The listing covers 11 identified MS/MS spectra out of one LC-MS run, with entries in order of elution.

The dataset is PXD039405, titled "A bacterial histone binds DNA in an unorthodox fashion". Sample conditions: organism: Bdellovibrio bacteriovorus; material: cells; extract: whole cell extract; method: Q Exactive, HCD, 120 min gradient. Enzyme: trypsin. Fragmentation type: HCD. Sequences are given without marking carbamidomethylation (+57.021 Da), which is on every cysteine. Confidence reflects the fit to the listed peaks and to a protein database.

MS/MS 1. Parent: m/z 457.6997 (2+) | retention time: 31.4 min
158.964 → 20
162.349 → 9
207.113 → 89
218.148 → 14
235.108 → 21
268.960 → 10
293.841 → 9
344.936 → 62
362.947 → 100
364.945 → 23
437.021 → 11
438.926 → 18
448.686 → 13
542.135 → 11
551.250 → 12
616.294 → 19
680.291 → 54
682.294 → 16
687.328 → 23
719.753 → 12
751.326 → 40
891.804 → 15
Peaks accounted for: 218.15: y2+ +AK; 551.25: y5+ +GM(ox)E; 680.29: y6+ +E; 751.33: y7+ +A; 235.11: b2+ +YA; 616.29: y6-CH4SO+; 687.33: y7-CH4SO+; 207.11: a2+
Interpretation: YAEGM(ox)EAK 99%
Molecular formula: C38H59N9O15S | Theoretical neutral mass: 913.3851 Da | Precursor mass error: -0.3 ppm | Backbone bonds with an ion: 4 of 7

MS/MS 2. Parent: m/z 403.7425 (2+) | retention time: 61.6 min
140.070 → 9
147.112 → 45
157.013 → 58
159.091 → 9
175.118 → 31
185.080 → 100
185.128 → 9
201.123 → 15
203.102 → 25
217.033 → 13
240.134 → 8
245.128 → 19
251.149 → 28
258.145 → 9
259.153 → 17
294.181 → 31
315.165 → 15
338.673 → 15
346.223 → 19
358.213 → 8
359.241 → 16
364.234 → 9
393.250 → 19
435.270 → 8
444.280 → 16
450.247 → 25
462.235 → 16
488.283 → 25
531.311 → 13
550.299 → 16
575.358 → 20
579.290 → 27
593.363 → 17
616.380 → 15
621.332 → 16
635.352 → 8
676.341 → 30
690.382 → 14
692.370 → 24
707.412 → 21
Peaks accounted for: 147.11: y1+ +K; 294.18: y2+ +F; 393.25: y3+ +V; 593.36: y5+ +TV; 707.41: y6+ +N; 315.17: b3+ +VNT; 575.36: y5-H2O+; 690.38: y6-NH3+
Interpretation: VNTVVFK 99%
Molecular formula: C38H63N9O10 | Theoretical neutral mass: 805.4698 Da | Precursor mass error: +0.8 ppm | Backbone bonds with an ion: 6 of 6
Further peaks fit a co-eluting peptide: NGFEALR [z=2] - 175.12: y1+; 359.24: y3+; 488.28: y4+; 635.35: y5+; 692.37: y6+

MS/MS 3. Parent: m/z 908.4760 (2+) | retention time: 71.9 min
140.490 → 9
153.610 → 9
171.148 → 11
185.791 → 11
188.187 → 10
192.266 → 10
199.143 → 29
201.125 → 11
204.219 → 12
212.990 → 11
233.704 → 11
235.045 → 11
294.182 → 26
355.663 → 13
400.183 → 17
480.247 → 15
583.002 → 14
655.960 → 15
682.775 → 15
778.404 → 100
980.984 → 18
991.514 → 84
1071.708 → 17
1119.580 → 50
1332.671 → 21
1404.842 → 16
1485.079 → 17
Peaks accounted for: 778.40: y8+; 991.51: y10+ +NV; 1119.58: y11+ +Q; 1332.67: y13+ +NV; 199.14: b2+ +VV; 171.15: a2+; 201.13: internal TV; 400.18: internal VGEN
Interpretation: VVVGENVQNVGTSGTTVR 90%
Molecular formula: C75H130N24O28 | Theoretical neutral mass: 1814.9486 Da | Precursor mass error: -6.2 ppm | Backbone bonds with an ion: 5 of 17

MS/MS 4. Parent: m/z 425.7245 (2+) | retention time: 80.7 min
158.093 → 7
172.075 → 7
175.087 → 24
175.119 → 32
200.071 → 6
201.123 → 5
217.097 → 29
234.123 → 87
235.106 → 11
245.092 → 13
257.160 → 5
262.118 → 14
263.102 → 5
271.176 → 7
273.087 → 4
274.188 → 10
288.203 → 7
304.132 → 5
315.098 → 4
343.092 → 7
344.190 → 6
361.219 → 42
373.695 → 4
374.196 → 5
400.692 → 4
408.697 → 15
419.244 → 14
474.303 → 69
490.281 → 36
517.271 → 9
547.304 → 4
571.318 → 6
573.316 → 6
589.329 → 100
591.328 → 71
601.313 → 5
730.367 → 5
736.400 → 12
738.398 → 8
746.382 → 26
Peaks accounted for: 175.12: y1+ +R; 274.19: y2+ +V; 361.22: y3+ +S; 474.30: y4+ +L; 589.33: y5+ +D; 736.40: y6+ +F; 262.12: b2+ +NF; 158.09: y1-NH3+; 257.16: y2-NH3+; 344.19: y3-NH3+; 571.32: y5-H2O+; 245.09: b2-NH3+; 234.12: a2+; 201.12: internal LS; 235.11: internal FD-CO; 263.10: internal FD
Interpretation: NFDLSVR 99%
Molecular formula: C37H59N11O12 | Theoretical neutral mass: 849.4345 Da | Precursor mass error: -0.0 ppm | Backbone bonds with an ion: 6 of 6

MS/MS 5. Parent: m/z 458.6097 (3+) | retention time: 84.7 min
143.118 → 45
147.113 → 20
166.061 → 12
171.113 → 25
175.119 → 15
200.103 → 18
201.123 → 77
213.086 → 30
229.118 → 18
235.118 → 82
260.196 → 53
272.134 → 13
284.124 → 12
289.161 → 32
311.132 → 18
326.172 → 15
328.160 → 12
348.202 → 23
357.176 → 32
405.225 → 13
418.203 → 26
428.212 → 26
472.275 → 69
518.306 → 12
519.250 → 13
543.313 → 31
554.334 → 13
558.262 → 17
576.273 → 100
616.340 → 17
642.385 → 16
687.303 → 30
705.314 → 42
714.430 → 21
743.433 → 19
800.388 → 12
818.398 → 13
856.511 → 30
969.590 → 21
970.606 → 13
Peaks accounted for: 147.11: y1+ +K; 260.20: y2+ +L; 472.28: y4+ +PD; 543.31: y5+ +A; 642.39: y6+ +V; 743.43: y7+ +T; 856.51: y8+ +L; 969.59: y9+ +I; 171.11: b2+ +VA; 405.23: b4+ +PH; 518.31: b5+ +I; 714.43: b7-H2O+; 143.12: a2+; 284.12: internal APD; 326.17: internal PDL; 348.20: internal PHI
Interpretation: VAPHILTVAPDLK 99%
Molecular formula: C64H108N16O17 | Theoretical neutral mass: 1372.8078 Da | Precursor mass error: -0.4 ppm | Backbone bonds with an ion: 9 of 12
Further peaks fit a co-eluting peptide: DLQAQLEGTENR [z=3] - 175.12: y1+; 229.12: b2+; 289.16: y2+; 357.18: b3+; 418.20: y3+; 428.21: b4+; 519.25: y4+; 576.27: y5+; 705.31: y6+; 818.40: y7+

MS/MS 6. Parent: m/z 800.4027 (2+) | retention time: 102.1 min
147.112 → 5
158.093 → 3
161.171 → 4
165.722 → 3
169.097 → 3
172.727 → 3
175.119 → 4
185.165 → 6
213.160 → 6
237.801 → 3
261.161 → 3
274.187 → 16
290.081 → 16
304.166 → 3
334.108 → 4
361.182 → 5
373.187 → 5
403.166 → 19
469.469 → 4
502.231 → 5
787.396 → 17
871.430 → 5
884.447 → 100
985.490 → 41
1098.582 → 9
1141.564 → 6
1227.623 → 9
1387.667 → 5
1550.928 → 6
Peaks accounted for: 175.12: y1+ +R; 361.18: y3+ +EG; 787.40: y7+; 884.45: y8+ +P; 985.49: y9+ +T; 1098.58: y10+ +L; 1227.62: y11+ +E; 1387.67: y12+ +C; 213.16: b2+ +VL; 373.19: b3+ +C; 502.23: b4+ +E; 158.09: y1-NH3+; 185.17: a2+; 290.08: internal CE; 403.17: internal LCE
Interpretation: VLCELTPPLTDEGR 99%
Molecular formula: C68H114N18O24S | Theoretical neutral mass: 1598.7974 Da | Precursor mass error: -4.1 ppm | Backbone bonds with an ion: 8 of 13

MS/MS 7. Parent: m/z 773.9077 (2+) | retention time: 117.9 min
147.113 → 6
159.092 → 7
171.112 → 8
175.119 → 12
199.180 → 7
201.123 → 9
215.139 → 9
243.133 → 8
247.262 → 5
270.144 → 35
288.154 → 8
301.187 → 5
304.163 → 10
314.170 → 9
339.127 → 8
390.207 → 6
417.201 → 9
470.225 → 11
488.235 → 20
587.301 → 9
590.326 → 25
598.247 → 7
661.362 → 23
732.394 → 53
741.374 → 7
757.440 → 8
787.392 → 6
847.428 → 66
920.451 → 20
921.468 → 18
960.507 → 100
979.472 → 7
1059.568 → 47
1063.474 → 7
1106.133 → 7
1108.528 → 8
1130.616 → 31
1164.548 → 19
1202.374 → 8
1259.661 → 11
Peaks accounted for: 175.12: y1+ +R; 390.21: y3+ +NT; 590.33: y5+ +SI; 661.36: y6+ +A; 732.39: y7+ +A; 847.43: y8+ +D; 960.51: y9+ +I; 1059.57: y10+ +V; 1130.62: y11+ +A; 1259.66: y12+ +E; 288.15: b3+ +SSI; 417.20: b4+ +E; 488.24: b5+ +A; 587.30: b6+ +V; 270.14: b3-H2O+; 470.23: b5-H2O+; 171.11: internal AV; 201.12: internal SI; 215.14: internal IE-CO; 243.13: internal IE; 314.17: internal IEA
Interpretation: SSIEAVIDAASINTR 99%
Molecular formula: C64H111N19O25 | Theoretical neutral mass: 1545.7999 Da | Precursor mass error: +0.6 ppm | Backbone bonds with an ion: 10 of 14

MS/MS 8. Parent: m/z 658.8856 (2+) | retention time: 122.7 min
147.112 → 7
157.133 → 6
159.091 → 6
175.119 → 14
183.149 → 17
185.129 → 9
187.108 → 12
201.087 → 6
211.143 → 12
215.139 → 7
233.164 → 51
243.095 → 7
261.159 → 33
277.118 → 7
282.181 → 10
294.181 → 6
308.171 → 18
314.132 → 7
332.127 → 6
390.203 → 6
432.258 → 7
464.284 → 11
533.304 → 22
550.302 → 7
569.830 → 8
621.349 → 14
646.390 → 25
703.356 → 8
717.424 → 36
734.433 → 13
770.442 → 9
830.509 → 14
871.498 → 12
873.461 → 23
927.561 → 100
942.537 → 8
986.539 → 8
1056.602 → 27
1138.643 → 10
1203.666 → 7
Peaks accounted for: 175.12: y1+ +R; 432.26: y4+ +TGV; 533.30: y5+ +T; 646.39: y6+ +L; 717.42: y7+ +A; 830.51: y8+ +L; 927.56: y9+ +P; 464.28: y9++; 1056.60: y10+ +E; 1203.67: y11+ +F; 261.16: b2+ +IF; 390.20: b3+ +E; 233.16: a2+; 157.13: internal LA-CO; 183.15: internal PL-CO; 185.13: internal LA; 211.14: internal PL; 215.14: internal LT; 277.12: internal FE; 282.18: internal PLA
Interpretation: IFEPLALTTGVR 99%
Molecular formula: C61H101N15O17 | Theoretical neutral mass: 1315.7500 Da | Precursor mass error: +5.1 ppm | Backbone bonds with an ion: 9 of 11
Further peaks fit a co-eluting peptide: LGHIELATPVAHIWFLR [z=3] - 308.17: b3+; 621.35: y4+; 734.43: y5+; 871.50: y6+; 1138.64: y9+

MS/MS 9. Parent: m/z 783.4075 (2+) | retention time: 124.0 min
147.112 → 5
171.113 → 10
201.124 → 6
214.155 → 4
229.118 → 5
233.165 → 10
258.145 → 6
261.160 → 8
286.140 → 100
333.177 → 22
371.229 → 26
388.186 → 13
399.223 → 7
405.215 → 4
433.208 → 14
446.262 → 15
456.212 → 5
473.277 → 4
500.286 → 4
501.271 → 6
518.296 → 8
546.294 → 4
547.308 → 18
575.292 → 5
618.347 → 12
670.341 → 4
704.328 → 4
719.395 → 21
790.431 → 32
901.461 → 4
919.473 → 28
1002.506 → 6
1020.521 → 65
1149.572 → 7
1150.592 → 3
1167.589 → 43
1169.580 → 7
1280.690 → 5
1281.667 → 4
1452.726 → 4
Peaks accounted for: 147.11: y1+ +K; 333.18: y3+ +GE; 446.26: y4+ +I; 547.31: y5+ +T; 618.35: y6+ +A; 719.40: y7+ +T; 790.43: y8+ +A; 919.47: y9+ +E; 1020.52: y10+ +T; 1167.59: y11+ +F; 1452.73: y14+ +GDL; 171.11: b2+ +LG; 286.14: b3+ +D; 399.22: b4+ +L; 546.29: b5+ +F; 901.46: y9-H2O+; 1002.51: y10-H2O+; 1149.57: y11-H2O+; 575.29: y11-H2O++; 258.15: a3+; 371.23: a4+; 518.30: a5+; 201.12: internal DL-CO; 229.12: internal DL; 233.17: internal LF-CO; 261.16: internal LF; 433.21: internal GDLF
Interpretation: LGDLFTEATATIGEK 99%
Molecular formula: C69H112N16O25 | Theoretical neutral mass: 1564.7985 Da | Precursor mass error: +1.3 ppm | Backbone bonds with an ion: 13 of 14

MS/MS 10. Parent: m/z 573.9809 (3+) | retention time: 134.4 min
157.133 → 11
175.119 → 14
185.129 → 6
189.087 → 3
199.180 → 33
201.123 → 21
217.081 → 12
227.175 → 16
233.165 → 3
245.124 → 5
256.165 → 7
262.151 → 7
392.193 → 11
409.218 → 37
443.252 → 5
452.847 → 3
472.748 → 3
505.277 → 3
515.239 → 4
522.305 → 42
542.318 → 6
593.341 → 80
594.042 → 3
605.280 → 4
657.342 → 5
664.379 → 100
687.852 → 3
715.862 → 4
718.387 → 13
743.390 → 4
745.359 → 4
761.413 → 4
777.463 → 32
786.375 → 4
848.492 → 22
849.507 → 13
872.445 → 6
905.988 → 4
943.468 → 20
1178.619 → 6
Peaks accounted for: 175.12: y1+ +R; 262.15: y2+ +S; 409.22: y3+ +F; 522.31: y4+ +L; 593.34: y5+ +A; 664.38: y6+ +A; 777.46: y7+ +L; 848.49: y8+ +A; 1178.62: y11+ +DSQ; 227.18: b2+ +LL; 443.25: b4+ +SE; 542.32: b5+ +V; 657.34: b6+ +D; 872.45: b8+ +SQ; 943.47: b9+ +A; 245.12: y2-NH3+; 392.19: y3-NH3+; 505.28: y4-NH3+; 199.18: a2+; 157.13: internal AL-CO; 185.13: internal AL; 189.09: internal SE-CO; 201.12: internal LS; 217.08: internal SE; 256.17: internal ALA
Interpretation: LLSEVDSQALAALFSR 99%
Molecular formula: C76H126N20O25 | Theoretical neutral mass: 1718.9203 Da | Precursor mass error: +0.3 ppm | Backbone bonds with an ion: 12 of 15

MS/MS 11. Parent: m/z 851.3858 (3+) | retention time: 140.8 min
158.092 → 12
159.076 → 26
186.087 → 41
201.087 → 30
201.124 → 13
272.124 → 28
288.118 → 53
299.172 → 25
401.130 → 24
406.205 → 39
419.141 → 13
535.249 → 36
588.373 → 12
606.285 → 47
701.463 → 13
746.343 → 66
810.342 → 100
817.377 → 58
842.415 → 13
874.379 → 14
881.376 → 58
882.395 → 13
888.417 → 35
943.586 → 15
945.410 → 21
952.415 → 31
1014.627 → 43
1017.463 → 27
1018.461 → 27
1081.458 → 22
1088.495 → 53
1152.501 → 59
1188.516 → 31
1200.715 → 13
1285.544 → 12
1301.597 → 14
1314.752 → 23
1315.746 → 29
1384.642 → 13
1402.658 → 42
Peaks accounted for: 406.21: y4+; 535.25: y5+ +E; 606.29: y6+ +A; 810.34: y8+ +GM(ox); 881.38: y9+ +A; 952.42: y10+ +A; 1081.46: y11+ +E; 1152.50: y12+ +A; 419.14: b4+; 874.38: b8+; 945.41: b9+ +A; 1301.60: b12+ +DQL; 158.09: y1-NH3+; 746.34: y8-CH4SO+; 817.38: y9-CH4SO+; 888.42: y10-CH4SO+; 1017.46: y11-CH4SO+; 1088.50: y12-CH4SO+; 401.13: b4-H2O+; 201.09: internal AE; 272.12: internal AEA; 299.17: internal NLA; 1018.46: y11-CH4SO+ M+1
Interpretation: SDDTLDNLADQLVAEAAGM(ox)AESSGR 99%
Molecular formula: C101H166N30O45S | Theoretical neutral mass: 2551.1344 Da | Precursor mass error: +0.5 ppm | Backbone bonds with an ion: 12 of 24
Further peaks fit a co-eluting peptide: SAEVNWAEIIIALGSK [z=2] - 159.08: b2+; 288.12: b3+; 588.37: y6+; 943.59: y9+; 1014.63: y10+; 1314.75: y12+